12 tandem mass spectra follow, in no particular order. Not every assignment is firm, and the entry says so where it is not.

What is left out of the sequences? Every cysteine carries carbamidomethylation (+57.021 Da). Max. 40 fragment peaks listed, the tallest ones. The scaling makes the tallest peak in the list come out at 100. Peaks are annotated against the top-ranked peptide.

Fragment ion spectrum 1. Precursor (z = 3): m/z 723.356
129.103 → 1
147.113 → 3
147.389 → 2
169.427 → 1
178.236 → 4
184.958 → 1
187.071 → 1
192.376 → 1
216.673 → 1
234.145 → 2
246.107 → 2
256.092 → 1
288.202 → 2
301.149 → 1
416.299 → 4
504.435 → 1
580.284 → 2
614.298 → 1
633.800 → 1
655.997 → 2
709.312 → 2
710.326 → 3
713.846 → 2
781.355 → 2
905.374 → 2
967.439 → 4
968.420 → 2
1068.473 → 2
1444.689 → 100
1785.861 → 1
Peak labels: none
Plausible peptides: no reliable match
Measured neutral mass: 2167.046 Da

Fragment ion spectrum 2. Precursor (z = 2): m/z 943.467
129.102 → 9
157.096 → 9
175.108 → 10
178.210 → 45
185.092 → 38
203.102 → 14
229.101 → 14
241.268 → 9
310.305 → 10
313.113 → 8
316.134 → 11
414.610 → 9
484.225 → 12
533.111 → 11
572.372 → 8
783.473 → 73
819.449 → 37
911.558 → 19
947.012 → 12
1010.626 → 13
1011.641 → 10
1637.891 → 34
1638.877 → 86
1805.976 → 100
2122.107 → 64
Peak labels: none
Plausible peptides: unidentified
Measured neutral mass: 1884.919 Da

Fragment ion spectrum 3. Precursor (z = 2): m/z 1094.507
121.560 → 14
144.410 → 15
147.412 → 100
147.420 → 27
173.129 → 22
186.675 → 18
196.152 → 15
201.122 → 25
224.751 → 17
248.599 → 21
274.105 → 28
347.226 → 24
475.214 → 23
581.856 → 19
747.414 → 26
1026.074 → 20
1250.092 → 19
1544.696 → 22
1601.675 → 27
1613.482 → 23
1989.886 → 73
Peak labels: none
Plausible peptides: no reliable match
Measured neutral mass: 2186.999 Da

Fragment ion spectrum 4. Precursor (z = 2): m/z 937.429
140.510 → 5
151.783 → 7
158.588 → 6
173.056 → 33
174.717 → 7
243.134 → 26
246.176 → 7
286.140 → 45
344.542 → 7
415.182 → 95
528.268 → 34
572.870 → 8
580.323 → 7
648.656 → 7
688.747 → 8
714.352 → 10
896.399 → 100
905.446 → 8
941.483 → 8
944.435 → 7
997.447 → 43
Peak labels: none
Plausible peptides: unknown
Measured neutral mass: 1872.843 Da

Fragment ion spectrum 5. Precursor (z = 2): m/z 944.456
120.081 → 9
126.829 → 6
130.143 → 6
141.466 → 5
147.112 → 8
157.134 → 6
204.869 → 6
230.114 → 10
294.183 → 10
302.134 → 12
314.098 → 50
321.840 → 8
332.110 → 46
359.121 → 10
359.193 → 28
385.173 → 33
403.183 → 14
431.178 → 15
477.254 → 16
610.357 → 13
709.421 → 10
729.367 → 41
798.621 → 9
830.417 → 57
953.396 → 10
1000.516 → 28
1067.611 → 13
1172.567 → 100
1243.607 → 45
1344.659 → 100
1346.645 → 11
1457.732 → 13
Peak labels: none
Plausible peptides: none found
Measured neutral mass: 1886.897 Da

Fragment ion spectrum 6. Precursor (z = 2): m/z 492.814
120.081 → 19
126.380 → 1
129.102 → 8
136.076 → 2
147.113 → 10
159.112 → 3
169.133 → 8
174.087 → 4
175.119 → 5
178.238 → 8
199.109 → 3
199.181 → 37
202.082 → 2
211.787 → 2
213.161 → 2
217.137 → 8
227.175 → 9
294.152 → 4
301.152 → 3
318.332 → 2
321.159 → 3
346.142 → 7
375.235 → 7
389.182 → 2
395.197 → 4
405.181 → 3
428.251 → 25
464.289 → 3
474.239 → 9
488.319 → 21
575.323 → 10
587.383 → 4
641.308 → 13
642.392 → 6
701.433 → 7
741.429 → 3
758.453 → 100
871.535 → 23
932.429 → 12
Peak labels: 175.119 (y1 +R), 375.235 (y3 +TV), 488.319 (y4 +I), 587.383 (y5 +V), 701.433 (y6 +N), 758.453 (y7 +G), 871.535 (y8 +L), 227.175 (b2 +LL), 741.429 (y7-NH3), 199.181 (a2), 213.161 (internal VI), 428.251 (internal NVIT)
Plausible peptides:
#1 LLGNVITVR - near certain, 99%
Chemical formula: C44H81N13O12; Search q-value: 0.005; Measured neutral mass: 983.613 Da

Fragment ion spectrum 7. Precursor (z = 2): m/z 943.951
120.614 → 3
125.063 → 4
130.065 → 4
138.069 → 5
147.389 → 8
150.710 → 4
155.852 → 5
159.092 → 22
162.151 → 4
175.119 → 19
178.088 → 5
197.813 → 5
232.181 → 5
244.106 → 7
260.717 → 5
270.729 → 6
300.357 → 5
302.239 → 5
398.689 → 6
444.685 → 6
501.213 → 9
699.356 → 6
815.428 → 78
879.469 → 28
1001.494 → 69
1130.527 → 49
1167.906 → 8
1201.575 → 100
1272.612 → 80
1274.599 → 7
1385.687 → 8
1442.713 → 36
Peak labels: none
Plausible peptides: no confident match
Measured neutral mass: 1885.887 Da

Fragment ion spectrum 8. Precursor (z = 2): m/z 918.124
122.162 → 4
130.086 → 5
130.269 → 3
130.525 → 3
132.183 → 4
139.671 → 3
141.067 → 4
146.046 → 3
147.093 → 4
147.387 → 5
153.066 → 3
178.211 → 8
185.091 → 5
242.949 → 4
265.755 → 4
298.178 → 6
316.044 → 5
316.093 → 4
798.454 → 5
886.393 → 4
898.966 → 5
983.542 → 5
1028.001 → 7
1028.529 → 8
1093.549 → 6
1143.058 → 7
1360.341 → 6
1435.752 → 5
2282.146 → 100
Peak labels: none
Plausible peptides: no reliable match
Measured neutral mass: 1834.233 Da

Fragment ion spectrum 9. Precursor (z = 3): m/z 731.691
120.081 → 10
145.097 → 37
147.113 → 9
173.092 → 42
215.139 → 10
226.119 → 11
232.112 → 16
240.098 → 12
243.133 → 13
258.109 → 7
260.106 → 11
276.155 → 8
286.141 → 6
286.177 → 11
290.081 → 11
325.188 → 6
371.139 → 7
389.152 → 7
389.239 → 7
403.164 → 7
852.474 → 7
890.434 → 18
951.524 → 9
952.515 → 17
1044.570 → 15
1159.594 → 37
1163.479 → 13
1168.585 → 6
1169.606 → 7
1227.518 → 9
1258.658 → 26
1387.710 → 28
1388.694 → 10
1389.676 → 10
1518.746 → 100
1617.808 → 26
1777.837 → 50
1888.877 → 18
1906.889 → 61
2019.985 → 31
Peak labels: 147.113 (y1 +K), 276.155 (y2 +E), 389.239 (y3 +L), 1044.570 (y8), 1159.594 (y9 +D), 1258.658 (y10 +V), 1387.710 (y11 +E), 1518.746 (y12 +M), 1617.808 (y13 +V), 1777.837 (y14 +C), 1906.889 (y15 +E), 2019.985 (y16 +L), 173.092 (b2 +TA), 286.177 (b3 +L), 1888.877 (y15-H2O), 145.097 (a2), 215.139 (internal LE-CO), 232.112 (internal CV-CO), 243.133 (internal LE), 260.106 (internal CV), 290.081 (internal EC), 371.139 (internal ECV-H2O), 389.152 (internal ECV), 403.164 (internal LEC)
Plausible peptides:
#1 TALECVMEVDEERIQLEK isolated at M+1 - very likely, 90%
Chemical formula: C91H154N24O34S2; Measured neutral mass: 2192.051 Da (M+1 peak)

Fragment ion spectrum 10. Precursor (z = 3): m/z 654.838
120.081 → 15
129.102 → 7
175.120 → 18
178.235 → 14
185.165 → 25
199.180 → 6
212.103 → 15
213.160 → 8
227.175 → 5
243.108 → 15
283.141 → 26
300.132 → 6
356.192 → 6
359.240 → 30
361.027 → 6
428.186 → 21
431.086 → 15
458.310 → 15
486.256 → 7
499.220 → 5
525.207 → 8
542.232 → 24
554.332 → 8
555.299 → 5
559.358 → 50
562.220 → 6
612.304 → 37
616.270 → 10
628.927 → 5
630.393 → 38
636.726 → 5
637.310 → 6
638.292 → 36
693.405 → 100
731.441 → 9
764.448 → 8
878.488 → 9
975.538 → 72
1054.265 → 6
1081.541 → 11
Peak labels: none
Plausible peptides: unknown
Measured neutral mass: 1961.492 Da

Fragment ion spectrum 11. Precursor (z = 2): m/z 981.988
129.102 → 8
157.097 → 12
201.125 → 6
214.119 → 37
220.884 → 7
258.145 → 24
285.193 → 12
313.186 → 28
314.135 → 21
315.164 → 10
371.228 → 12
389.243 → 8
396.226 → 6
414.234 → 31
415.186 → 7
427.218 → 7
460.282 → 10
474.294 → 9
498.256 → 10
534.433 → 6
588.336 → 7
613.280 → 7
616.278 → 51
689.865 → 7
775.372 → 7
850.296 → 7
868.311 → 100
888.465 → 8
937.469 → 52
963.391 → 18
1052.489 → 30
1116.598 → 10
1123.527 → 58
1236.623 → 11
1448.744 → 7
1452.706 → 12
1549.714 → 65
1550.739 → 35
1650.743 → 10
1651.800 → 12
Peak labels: none
Plausible peptides: unassigned
Measured neutral mass: 1961.961 Da

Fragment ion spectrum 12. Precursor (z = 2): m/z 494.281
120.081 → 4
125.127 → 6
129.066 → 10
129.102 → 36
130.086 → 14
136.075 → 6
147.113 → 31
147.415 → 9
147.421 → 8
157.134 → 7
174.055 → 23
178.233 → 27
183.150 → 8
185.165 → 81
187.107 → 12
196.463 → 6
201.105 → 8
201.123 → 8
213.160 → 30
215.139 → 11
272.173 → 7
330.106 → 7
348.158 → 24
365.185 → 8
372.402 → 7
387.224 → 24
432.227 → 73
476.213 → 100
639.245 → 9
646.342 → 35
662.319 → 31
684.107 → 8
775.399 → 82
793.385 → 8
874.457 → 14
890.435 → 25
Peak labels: 147.113 (y1 +K), 432.227 (y4 +PMG), 662.319 (y6 +TE), 775.399 (y7 +I), 213.160 (b2 +LV), 129.102 (y1-H2O), 130.086 (y1-NH3), 187.107 (y2-NH3), 185.165 (a2), 215.139 (internal IT)
Plausible peptides:
#1 LVITEPMGK - very likely, 95%
Chemical formula: C44H78N10O13S; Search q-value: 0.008; Measured neutral mass: 986.547 Da

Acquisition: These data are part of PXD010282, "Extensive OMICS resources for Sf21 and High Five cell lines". Species listed for the study: Spodoptera frugiperda and Trichoplusia ni. Proteins were subjected to digestion with trypsin. Note that fragments of known charge are reported as if singly charged.